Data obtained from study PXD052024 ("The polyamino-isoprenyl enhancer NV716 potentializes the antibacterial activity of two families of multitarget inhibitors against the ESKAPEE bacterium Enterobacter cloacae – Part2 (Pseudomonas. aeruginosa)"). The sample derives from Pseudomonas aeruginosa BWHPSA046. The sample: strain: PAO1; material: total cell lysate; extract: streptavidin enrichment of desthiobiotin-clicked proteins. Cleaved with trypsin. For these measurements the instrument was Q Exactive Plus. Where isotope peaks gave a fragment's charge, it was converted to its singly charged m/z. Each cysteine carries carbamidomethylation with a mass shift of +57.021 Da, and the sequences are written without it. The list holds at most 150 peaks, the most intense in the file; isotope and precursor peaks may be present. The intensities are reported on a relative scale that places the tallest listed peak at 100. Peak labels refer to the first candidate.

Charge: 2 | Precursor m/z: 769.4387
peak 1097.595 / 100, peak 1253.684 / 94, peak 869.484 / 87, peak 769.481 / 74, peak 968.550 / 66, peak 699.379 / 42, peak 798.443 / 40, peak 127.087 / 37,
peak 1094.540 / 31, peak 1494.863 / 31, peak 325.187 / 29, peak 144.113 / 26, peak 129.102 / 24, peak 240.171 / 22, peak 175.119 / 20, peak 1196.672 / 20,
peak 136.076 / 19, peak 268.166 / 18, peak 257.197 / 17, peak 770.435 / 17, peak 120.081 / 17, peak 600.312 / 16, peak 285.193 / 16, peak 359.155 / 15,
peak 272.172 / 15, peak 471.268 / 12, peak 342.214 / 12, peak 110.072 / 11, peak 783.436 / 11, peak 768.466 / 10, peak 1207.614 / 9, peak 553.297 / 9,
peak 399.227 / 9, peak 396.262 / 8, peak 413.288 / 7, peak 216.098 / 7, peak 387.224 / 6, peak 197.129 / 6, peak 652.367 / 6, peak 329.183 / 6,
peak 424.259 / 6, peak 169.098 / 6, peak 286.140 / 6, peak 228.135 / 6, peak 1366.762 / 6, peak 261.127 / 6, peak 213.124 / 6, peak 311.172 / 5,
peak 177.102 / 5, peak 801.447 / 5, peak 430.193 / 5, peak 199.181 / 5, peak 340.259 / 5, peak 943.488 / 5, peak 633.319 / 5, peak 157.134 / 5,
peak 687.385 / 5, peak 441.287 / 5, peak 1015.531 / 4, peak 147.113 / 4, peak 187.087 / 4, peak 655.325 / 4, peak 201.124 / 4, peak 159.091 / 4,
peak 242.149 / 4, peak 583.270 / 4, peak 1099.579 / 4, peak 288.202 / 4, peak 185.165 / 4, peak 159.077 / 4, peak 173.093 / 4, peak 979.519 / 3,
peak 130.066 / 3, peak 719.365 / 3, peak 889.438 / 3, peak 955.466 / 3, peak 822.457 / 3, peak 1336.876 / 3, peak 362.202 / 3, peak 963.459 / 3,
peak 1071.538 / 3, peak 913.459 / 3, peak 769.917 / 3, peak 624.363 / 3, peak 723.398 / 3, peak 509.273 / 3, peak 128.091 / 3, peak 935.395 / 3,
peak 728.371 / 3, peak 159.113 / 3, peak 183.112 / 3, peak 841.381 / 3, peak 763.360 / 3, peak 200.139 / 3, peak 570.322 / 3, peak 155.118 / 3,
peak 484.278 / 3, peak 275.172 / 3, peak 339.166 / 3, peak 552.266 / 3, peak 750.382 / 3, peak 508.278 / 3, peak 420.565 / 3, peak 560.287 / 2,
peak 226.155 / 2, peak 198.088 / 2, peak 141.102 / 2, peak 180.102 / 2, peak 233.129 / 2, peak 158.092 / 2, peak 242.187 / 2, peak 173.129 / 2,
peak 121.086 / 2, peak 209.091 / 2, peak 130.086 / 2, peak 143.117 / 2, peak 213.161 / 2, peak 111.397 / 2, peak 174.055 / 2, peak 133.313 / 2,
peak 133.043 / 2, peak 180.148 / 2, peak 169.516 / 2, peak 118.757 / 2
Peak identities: 175.119: y1 +R; 272.172: y2 +P; 471.268: y4 +AQ; 600.312: y5 +E; 699.379: y6 +V; 798.443: y7 +V; 869.484: y8 +A; 968.550: y9 +V; 1097.595: y10 +E; 1196.672: y11 +V; 1253.684: y12 +G; 1366.762: y13 +L; 285.193: b2 +K[+43.0058]L; 342.214: b3 +G; 441.287: b4 +V; 570.322: b5 +E; 158.092: y1-NH3; 268.166: b2-NH3; 325.187: b3-NH3; 424.259: b4-NH3; 553.297: b5-NH3; 652.367: b6-NH3; 723.398: b7-NH3; 362.202: b7-NH3 2+; 144.113: a1; 257.197: a2; 413.288: a4; 286.140: internal GVE; 399.227: internal LGVE
Candidate peptides:
1) K[+43.0058]LGVEVAVVEAQPR | very likely
Molecular formula: C67H116N20O21 | Mass error: +0.3 ppm | Bonds covered: 12 of 13 | Measured neutral mass: 1536.863 Da | Order taken from the database: A11-Q12